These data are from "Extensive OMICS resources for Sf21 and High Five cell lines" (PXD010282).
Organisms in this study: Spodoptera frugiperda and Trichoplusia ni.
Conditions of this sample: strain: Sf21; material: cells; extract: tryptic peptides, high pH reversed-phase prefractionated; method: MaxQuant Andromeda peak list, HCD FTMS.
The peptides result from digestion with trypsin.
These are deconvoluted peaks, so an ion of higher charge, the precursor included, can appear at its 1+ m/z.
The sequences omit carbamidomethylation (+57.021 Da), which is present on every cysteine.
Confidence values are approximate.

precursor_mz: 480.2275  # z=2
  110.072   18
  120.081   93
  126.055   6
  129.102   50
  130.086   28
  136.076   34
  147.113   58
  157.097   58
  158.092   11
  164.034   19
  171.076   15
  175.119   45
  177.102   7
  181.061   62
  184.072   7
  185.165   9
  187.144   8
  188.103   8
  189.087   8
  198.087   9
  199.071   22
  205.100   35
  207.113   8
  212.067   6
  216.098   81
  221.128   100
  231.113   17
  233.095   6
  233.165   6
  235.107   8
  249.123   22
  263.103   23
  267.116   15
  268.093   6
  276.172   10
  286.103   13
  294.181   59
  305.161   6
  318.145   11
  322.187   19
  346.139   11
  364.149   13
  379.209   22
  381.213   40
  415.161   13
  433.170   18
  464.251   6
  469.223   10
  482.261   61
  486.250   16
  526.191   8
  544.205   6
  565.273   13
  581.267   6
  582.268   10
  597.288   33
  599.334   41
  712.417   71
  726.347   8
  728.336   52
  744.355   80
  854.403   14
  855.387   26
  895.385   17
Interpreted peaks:
ion	m/z
imm F	120.081
y1-H2O	129.102
y1-NH3	130.086
y1	147.113
a2	188.103
b2-H2O	198.087
b2-NH3	199.071
b2	216.098
y2-H2O	276.172
y2	294.181
b3-NH3	346.139
int(FDT)	364.149
y3	381.213
y4-H2O	464.251
y4	482.261
y5	597.288
y6-H2O	726.347
y6	744.355
y7-H2O	854.403
y7-NH3	855.387
Sequence: SQFDTSFK
Estimated probability: 99%
Theoretical neutral mass: 958.4396 Da
Precursor mass error: +0.9 ppm
Bonds covered: 6 of 7
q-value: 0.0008
Observed mass: 958.440 Da
Order not fixed by the main ion series: S1-Q2